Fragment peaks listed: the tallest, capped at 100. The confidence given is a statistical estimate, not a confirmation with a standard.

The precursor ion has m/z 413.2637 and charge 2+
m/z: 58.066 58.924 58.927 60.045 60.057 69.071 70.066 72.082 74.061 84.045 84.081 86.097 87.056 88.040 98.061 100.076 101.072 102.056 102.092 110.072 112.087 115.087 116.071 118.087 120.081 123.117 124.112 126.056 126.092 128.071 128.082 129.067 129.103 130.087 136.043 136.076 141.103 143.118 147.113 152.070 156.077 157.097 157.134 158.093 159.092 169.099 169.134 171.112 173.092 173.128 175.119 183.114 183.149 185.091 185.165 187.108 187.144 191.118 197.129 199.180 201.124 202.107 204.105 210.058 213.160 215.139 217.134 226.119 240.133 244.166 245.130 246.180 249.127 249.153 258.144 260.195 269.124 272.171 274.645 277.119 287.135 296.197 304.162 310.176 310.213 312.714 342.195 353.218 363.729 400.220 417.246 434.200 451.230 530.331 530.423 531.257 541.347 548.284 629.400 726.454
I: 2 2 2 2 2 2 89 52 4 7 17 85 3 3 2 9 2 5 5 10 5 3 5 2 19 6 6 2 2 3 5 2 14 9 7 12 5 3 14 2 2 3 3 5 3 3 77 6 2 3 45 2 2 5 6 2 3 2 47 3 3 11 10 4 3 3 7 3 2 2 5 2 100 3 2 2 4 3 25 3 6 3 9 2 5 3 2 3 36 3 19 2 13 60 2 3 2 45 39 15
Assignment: VPVIIER
Certainty: 99%
Mods: none; Elemental formula: C38H68N10O10; Mass error: +1.0 ppm; Intensity explained: 55%; Neutral mass: 824.513 Da; Residues the ladder does not order: none
Peaks accounted for:
y1	175.119
y2	304.162
y3	417.246
y4	530.331
y5	629.400
y6	726.454
y6 2+	363.729
b2	197.129
b3	296.197
y1-NH3	158.093
y2-NH3	287.135
y3-NH3	400.220
a2	169.134
int. VI-CO	185.165
int. VI	213.160
int. PVI	310.213
Imm-P	70.066
Imm-V	72.082
Imm-E-H2O	84.045
Imm-L/I	86.097
Imm-E	102.056
Imm-R-NH3	112.087

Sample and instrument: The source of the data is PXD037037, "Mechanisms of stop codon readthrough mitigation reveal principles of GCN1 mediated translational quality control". Organisms in this study: Caenorhabditis elegans and Homo sapiens. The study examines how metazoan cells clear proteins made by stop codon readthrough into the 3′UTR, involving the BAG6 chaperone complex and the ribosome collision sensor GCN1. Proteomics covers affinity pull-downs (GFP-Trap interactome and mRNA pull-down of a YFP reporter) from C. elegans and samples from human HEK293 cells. Digest: trypsin. Spectra from Q Exactive HF, fragmentation method HCD.